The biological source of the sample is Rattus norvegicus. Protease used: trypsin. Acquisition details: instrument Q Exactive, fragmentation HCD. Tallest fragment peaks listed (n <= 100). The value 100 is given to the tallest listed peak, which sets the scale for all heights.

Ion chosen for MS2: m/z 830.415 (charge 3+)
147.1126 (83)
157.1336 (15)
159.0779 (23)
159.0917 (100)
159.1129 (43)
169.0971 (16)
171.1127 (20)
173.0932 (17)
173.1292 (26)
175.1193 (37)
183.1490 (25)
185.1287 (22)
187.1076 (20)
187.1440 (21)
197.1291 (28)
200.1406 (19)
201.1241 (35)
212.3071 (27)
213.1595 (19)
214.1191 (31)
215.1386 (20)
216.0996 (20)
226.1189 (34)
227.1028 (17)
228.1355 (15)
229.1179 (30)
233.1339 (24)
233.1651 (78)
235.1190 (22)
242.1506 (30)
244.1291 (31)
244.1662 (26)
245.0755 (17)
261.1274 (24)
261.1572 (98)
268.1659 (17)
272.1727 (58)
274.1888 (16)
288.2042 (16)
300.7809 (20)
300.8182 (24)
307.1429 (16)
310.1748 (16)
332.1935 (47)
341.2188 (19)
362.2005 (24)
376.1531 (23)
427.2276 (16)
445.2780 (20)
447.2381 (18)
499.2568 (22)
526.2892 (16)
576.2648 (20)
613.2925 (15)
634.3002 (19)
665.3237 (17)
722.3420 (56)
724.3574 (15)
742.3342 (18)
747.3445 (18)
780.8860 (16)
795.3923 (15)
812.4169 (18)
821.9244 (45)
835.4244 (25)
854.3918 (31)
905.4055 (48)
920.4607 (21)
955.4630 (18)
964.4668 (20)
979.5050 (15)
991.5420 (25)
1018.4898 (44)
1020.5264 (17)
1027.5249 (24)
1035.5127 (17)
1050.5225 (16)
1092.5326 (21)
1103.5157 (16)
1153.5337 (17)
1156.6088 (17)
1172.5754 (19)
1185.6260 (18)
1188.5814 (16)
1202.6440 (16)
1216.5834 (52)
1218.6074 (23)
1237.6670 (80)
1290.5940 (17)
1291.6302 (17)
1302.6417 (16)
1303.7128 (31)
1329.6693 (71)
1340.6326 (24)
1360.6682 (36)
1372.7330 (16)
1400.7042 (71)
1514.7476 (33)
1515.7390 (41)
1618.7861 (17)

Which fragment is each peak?
147.1126 = y1, 362.2005 = y3, 499.2568 = y4, 742.3342 = y6, 905.4055 = y7, 1018.4898 = y8, 1218.6074 = y10, 780.8860 = y13^2+, 261.1572 = b2, 447.2381 = b3, 1172.5754 = b9, 244.1291 = y2-NH3, 173.0932 = y3-NH3^2+, 1340.6326 = b11-H2O, 233.1651 = a2, 159.0917 = imm W

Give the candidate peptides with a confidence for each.
FLWFPHTENVSIIYQDHTNK
Reliability: very high
Close rivals: nothing close

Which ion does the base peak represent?
The signal at m/z 159.0917 corresponds to imm W, namely the immonium ion of tryptophan.